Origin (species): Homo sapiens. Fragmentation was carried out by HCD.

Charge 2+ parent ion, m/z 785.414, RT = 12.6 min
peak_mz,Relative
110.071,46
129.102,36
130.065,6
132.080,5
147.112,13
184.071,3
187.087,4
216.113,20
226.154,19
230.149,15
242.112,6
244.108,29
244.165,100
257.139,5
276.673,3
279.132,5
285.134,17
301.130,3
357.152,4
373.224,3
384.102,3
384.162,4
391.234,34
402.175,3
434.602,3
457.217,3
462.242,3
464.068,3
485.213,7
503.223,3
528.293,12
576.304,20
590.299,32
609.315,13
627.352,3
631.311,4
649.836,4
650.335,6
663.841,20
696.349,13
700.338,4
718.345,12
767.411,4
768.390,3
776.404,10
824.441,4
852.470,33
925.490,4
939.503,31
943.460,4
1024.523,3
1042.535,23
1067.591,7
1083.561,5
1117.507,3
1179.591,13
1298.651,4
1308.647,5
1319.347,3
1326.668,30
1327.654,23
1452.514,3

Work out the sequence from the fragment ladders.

The precursor at m/z 785.414, charge 2+, has a neutral mass of 1568.813 Da.

The y ions, taken from the C-terminus, build up from water plus a proton (19.018):
y1 147.112: +128.094 = K
y2 244.165: +97.053 = P
y3 391.234: +147.069 = F
y4 528.293: +137.059 = H
y5 627.352: +99.059 = V
y7 852.470: +225.118 = possibly P + Q (order not shown)
y8 939.503: +87.033 = S
y9 1067.591: +128.088 = K
Delta (MH+ - last y): 502.23 = unidentified residues

b ladder as read from the N-terminus, with a proton (1.007) as the base:
b2 244.108: +243.101 = possibly D + Q, or E + N, or G + W (order not shown)
b3 301.130: +57.022 = G
b4 402.175: +101.045 = T
b5 503.223: +101.048 = T
b6 631.311: +128.088 = K
b7 718.345: +87.034 = S
b9 943.460: +225.115 = possibly P + Q (order not shown)
b10 1042.535: +99.075 = V
b11 1179.591: +137.056 = H
b12 1326.668: +147.077 = F
Whole peptide (MH+, less water) minus the last b ion: 225.14 = possibly K + P (order not shown)

So far the sequence reads (243.101 Da)GTTKS(225.115 Da)VHFPK, with masses in place of the unread parts.

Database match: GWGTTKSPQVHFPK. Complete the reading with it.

The gap of 243.101 is GW, calculated 243.101.
The gap of 225.115 is PQ, calculated 225.111.
The whole peptide comes to 1568.810 Da, against 1568.813 measured.

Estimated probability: 99%
Annotated peaks: immonium H at 110.07, y1-H2O at 129.10, y1 at 147.11, a2 at 216.11, y2-H2O at 226.15, internal TK at 230.15, b2 at 244.11, y2 at 244.17, internal HF-CO at 257.14, internal HF at 285.13, b3 at 301.13, y3-H2O at 373.22, b4-H2O at 384.16, y3 at 391.23, b4 at 402.18, internal PQVH at 462.24, b5-H2O at 485.21, b5 at 503.22, y4 at 528.29, b11^2 at 590.30, internal PQVHF at 609.32, y5 at 627.35, b6 at 631.31, b12^2 at 663.84, b7-H2O at 700.34, b7 at 718.35, precursor-H2O^2 at 776.40, y7 at 852.47, y8 at 939.50, b9 at 943.46, b10-H2O at 1024.52, b10 at 1042.54, y9 at 1067.59, b11 at 1179.59, b12-H2O at 1308.65, b12 at 1326.67